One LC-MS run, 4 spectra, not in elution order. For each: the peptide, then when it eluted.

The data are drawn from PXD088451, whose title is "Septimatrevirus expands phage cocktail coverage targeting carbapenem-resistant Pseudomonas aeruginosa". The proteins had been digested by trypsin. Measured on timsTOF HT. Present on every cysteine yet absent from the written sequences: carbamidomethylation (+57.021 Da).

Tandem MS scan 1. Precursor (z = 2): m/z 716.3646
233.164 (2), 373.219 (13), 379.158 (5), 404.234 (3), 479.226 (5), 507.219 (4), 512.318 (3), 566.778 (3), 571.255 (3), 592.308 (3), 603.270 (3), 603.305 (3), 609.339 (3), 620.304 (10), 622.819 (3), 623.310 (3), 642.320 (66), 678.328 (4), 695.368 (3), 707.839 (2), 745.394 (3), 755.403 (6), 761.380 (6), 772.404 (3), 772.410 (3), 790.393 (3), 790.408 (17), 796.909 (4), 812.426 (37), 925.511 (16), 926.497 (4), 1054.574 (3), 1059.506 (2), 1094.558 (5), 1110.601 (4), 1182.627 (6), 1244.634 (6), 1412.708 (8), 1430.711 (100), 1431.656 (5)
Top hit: YSAGQLGLPGDPTR
Match confidence: firm
Ions assigned: 373.219: y3; 379.158: b4; 479.226: a5; 507.219: b5; 592.308: a6; 620.304: b6; 642.320: y6; 755.403: y7; 772.404: b8-H2O; 790.408: b8; 812.426: y8; 925.511: y9; 1059.506: b11
RT (min): 55.9

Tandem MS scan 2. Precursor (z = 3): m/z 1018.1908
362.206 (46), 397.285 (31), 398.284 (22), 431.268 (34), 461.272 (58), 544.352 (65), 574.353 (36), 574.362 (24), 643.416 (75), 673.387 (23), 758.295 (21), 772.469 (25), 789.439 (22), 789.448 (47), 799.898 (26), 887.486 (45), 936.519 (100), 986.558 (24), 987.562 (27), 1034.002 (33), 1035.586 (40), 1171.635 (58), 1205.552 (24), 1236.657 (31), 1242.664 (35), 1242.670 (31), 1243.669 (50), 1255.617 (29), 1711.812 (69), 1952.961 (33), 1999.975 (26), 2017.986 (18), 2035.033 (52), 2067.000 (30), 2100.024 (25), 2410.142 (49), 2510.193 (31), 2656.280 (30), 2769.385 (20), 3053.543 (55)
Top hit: ALVLFVEDVNAAVDGSTDGGSVFSQLVQSK
Match confidence: firm
Ions assigned: 362.206: y3; 397.285: b4; 461.272: y4; 544.352: b5; 574.353: y5; 643.416: b6; 772.469: b7; 789.448: y7; 887.486: b8; 936.519: y8; 986.558: b9; 987.562: b9 M+1; 1034.002: y21++; 1035.586: y9; 1171.635: b11; 1205.552: y24++; 1236.657: y12; 1242.670: b12; 1711.812: y17; 1952.961: y20; 1999.975: b21-H2O; 2017.986: b21; 2067.000: y21; 2100.024: b22-NH3; 2410.142: y24; 2656.280: y26; 2769.385: y27
RT (min): 104.1

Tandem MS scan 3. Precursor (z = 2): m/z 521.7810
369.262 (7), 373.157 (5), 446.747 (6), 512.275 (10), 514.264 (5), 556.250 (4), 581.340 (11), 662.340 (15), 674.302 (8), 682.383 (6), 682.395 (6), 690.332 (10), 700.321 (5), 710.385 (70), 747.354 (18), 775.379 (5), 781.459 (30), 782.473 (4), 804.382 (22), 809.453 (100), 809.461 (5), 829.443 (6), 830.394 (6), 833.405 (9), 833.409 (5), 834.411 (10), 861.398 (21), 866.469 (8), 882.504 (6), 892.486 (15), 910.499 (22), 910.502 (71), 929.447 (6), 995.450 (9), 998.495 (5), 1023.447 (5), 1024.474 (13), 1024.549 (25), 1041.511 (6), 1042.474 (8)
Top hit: VIRPDEVTN
Match confidence: firm
Ions assigned: 369.262: b3; 446.747: b8-H2O++; 581.340: b5; 674.302: y6; 710.385: b6; 781.459: a7; 809.453: b7; 830.394: y7; 882.504: a8; 892.486: b8-H2O; 910.499: b8
RT (min): 35.2

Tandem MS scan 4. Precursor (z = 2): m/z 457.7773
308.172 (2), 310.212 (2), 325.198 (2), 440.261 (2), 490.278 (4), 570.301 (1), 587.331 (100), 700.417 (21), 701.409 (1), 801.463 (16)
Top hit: ITIPARPF
Match confidence: firm
Ions assigned: 310.212: b3-H2O; 325.198: PAR internal; 490.278: y4; 570.301: y5-NH3; 587.331: y5; 700.417: y6; 801.463: y7
RT (min): 64.5